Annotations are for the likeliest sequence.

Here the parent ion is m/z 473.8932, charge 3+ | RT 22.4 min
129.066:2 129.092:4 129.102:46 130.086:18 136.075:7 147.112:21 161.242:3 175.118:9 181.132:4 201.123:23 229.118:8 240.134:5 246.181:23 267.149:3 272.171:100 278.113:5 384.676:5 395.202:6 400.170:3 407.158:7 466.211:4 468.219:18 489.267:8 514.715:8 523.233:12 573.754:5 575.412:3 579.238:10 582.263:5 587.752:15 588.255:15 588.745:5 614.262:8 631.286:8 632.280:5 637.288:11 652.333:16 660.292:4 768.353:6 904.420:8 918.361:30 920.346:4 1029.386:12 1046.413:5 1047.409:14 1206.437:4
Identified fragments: 147.112 is y1 +K, 246.181 is y2 +V, 489.267 is y4 +NE, 652.333 is y5 +Y, 395.202 is y6^2+ +H, 904.420 is y7 +D, 582.263 is y9^2+ +C(cam)V, 631.286 is b5, 768.353 is b6 +H, 384.676 is b6^2+, 466.211 is b7^2+ +Y, 523.233 is b8^2+ +N, 587.752 is b9^2+ +E, 637.288 is b10^2+ +V, 129.102 is y1-H2O, 130.086 is y1-NH3, 573.754 is y9-NH3^2+, 240.134 is b2-NH3, 400.170 is b3-NH3, 614.262 is b5-NH3, 514.715 is b8-NH3^2+, 579.238 is b9-NH3^2+, 468.219 is prec-NH3^3+, 201.123 is internal EV-CO, 229.118 is internal EV, 278.113 is internal YN, 407.158 is internal YNE, 136.075 is imm Y, 588.255 is b9^2+ 13C
First choice: KQC(cam)VDHYNEVK, very high, 99%
PTMs: carbamidomethylation on C3
Chemical formula: C60H94N18O20S
Theoretical neutral mass: 1418.6612 Da
Error: -2.4 ppm
Backbone bonds with an ion: 8 of 10
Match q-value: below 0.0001
Protein match: NADH dehydrogenase [ubiquinone] 1 alpha subcomplex subunit 10, mitochondrial (NDUFA10, O95299)
Residues the ladder does not order: K1-Q2, C3-V4

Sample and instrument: The sample under study is from Homo sapiens. RPE pellets freeze/thawed, differential centrifugation to organelle-enriched fraction; surfactant cocktail extraction, precipitation, on-pellet tryptic digestion; nano-LC (65 cm C18, 180 min) Orbitrap Fusion Lumos DDA, HCD, 240k MS1 (IonStar label-free). Experimental condition: material: retinal pigment epithelium, organelle-enriched fraction; clinical group: no AMD (Minnesota Grading System stage 1). Proteolysis: trypsin. Note that the instrument was Orbitrap Fusion Lumos.